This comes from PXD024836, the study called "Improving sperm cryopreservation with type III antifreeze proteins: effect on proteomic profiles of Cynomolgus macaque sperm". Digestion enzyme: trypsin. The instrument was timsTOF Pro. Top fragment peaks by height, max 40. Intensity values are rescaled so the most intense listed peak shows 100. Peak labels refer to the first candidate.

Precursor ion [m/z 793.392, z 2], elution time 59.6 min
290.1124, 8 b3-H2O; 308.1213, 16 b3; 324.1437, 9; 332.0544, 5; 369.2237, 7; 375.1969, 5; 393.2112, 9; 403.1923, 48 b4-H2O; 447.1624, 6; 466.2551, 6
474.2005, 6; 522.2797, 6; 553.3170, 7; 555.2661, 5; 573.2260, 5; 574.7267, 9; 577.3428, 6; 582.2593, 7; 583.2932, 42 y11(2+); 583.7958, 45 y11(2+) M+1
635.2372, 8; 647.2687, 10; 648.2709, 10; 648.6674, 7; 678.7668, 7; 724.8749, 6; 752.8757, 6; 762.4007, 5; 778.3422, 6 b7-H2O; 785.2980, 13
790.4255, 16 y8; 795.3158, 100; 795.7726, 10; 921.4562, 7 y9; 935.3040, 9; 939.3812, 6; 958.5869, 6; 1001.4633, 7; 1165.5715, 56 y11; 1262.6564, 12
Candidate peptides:
#1 GYSIPFMGSDVSVVK: 90%
Modifications: none
Elemental formula: C72H112N16O22S
Share of listed intensity explained: 43%
Backbone bonds with an ion: 4 of 14
Order taken from the database: G1-S3, P5-F6, G8-K15